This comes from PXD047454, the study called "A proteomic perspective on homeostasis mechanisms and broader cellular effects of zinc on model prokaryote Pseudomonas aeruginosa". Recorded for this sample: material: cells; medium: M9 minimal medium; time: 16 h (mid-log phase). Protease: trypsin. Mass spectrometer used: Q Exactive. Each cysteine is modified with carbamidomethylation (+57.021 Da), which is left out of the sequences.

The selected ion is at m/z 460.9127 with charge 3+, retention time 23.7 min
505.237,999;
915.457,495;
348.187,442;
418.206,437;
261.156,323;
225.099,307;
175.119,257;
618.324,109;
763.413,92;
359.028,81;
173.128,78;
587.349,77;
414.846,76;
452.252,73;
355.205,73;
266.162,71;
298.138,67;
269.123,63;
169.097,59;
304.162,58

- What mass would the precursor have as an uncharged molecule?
  First m/z − 1.00728, then × 3: 1379.716 Da.

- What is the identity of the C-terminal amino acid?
  Arginine, R.

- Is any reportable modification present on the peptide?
  Negative.

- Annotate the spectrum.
  175.119 [y1 +R]; 304.162 [y2 +E]; 418.206 [y4 +GG]; 505.237 [y5 +S]; 618.324 [y6 +L]; 915.457 [y9 +PAE]; 763.413 [b7]; 173.128 [a2]; 169.097 [int(PA)]; 225.099 [int(SH)]; 266.162 [int(HK)]; 298.138 [int(PAE)]

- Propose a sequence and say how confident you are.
  LSHKPAELSGGER (99%)

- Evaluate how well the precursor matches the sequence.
  +0.4 ppm, based on a calculated m/z of 460.9125.

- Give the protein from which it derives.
  Lipoprotein-releasing system ATP-binding protein LolD (lolD, Q9HZL7), residues 140 to 152.

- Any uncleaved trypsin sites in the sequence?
  No, none.

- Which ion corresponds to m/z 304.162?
  Assignment for m/z 304.162: y2, i.e. the last 2 residues (ER), charge 1+.